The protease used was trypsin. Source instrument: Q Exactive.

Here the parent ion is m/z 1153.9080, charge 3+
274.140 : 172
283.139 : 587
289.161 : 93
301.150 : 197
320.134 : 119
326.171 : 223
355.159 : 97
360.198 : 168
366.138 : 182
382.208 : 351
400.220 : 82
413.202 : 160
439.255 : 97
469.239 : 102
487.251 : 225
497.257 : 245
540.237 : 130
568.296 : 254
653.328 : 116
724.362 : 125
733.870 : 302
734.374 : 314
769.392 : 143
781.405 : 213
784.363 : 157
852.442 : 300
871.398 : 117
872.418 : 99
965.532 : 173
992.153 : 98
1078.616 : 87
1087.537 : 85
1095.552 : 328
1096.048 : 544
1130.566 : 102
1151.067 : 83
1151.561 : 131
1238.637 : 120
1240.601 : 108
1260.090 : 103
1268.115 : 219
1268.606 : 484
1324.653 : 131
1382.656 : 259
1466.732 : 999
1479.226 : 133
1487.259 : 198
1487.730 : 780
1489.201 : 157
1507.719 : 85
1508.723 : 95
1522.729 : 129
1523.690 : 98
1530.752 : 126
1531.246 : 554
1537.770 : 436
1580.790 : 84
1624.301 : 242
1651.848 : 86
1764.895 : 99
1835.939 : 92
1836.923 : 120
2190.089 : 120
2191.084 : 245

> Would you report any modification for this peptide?
Yes, it carries carbamidomethylation on C11 and carbamidomethylation on C23.

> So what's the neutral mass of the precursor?
It is 3458.702 Da, since (m/z − 1.00728) × 3 gives that value.

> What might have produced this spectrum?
{"NVSVSPIDIGC(cam)QPGAEANIAPMC(cam)LLANVAHANR": "very strong"}

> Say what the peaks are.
{"y2": 289.16, "y3": 360.20, "y4": 497.26, "y5": 568.30, "y7": 781.41, "y8": 852.44, "y9": 965.53, "y10": 1078.62, "y11": 1238.64, "y13": 1466.73, "y13^2+": 733.87, "y14": 1537.77, "y14^2+": 769.39, "y16": 1764.90, "y17": 1835.94, "y21": 2190.09, "y21^2+": 1095.55, "y24^2+": 1268.12, "y25^2+": 1324.65, "y29^2+": 1530.75, "b3": 301.15, "b4": 400.22, "b5": 487.25, "y22-NH3^2+": 1151.07, "b3-H2O": 283.14, "b4-H2O": 382.21, "b5-H2O": 469.24, "SVS internal": 274.14, "PID internal": 326.17, "PGAE internal": 355.16, "SPID internal": 413.20, "PIDI internal": 439.26, "PGAEAN internal": 540.24, "y13^2+ 13C": 734.37, "y21^2+ 13C": 1096.05, "y22-NH3^2+ 13C": 1151.56, "y24^2+ 13C": 1268.61, "y21 13C": 2191.08}

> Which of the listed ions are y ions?
y2, y3, y4, y5, y7, y8, y9, y10, y11, y13, y14, y16, y17, y21, y24, y25 and y29.

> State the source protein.
Keratin, type I cuticular Ha8 (KRT38, O76015, Homo sapiens), residues 22 to 54.

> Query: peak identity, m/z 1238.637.
The ion y11 gives the peak at m/z 1238.637; it corresponds to the last 11 residues (CLLANVAHANR), charge 1+.